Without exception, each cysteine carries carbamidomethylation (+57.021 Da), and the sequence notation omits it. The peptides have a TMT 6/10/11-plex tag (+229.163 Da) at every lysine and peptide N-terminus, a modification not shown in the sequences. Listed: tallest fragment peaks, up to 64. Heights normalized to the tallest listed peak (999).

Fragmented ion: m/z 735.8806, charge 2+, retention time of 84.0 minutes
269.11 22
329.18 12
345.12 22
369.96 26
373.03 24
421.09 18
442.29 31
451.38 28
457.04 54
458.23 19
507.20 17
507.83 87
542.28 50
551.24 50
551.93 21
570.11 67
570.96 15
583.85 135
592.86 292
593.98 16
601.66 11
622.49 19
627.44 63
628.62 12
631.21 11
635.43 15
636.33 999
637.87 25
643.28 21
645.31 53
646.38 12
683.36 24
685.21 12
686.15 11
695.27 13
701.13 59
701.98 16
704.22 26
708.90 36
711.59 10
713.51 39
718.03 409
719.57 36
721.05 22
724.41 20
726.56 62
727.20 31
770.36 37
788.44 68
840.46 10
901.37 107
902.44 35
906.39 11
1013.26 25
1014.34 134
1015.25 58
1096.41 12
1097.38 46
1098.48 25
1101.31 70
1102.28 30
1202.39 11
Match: DQDLSILSTSY (very high, 99%)
Modifications: only the fixed ones | Bonds covered: 7 of 10 | From protein: Zinc finger FYVE domain-containing protein 16 (ZFYVE16, Q7Z3T8) | Residues: 1438-1448 | Species: Homo sapiens | Order not shown by the fragments: Q2-L4, S10-Y11
Annotated peaks:
269.11 22 y2
329.18 12 unknown
345.12 22 b1
369.96 26 y3
373.03 24 unknown
421.09 18 unknown
442.29 31 unknown
451.38 28 unknown
457.04 54 y4
458.23 19 y4 13C
507.20 17 unknown
507.83 87 unknown
542.28 50 unknown
551.24 50 unknown
551.93 21 unknown
570.11 67 unknown
570.96 15 unknown
583.85 135 unknown
592.86 292 unknown
593.98 16 unknown
601.66 11 unknown
622.49 19 unknown
627.44 63 unknown
628.62 12 unknown
631.21 11 unknown
635.43 15 unknown
636.33 999 unknown
637.87 25 unknown
643.28 21 unknown
645.31 53 unknown
646.38 12 unknown
683.36 24 unknown
685.21 12 unknown
686.15 11 unknown
695.27 13 unknown
701.13 59 b4
701.98 16 b4 13C
704.22 26 unknown
708.90 36 unknown
711.59 10 unknown
713.51 39 unknown
718.03 409 unknown
719.57 36 unknown
721.05 22 unknown
724.41 20 unknown
726.56 62 unknown
727.20 31 unknown
770.36 37 unknown
788.44 68 b5
840.46 10 unknown
901.37 107 b6
902.44 35 b6 13C
906.39 11 unknown
1013.26 25 unknown
1014.34 134 b7
1015.25 58 b7 13C
1096.41 12 unknown
1097.38 46 unknown
1098.48 25 unknown
1101.31 70 b8
1102.28 30 b8 13C
1202.39 11 unknown

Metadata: Sampled organism(s): Homo sapiens. The protease here was trypsin. Peptide fragmentation: CID. Fragment m/z values are accurate only to about 0.5.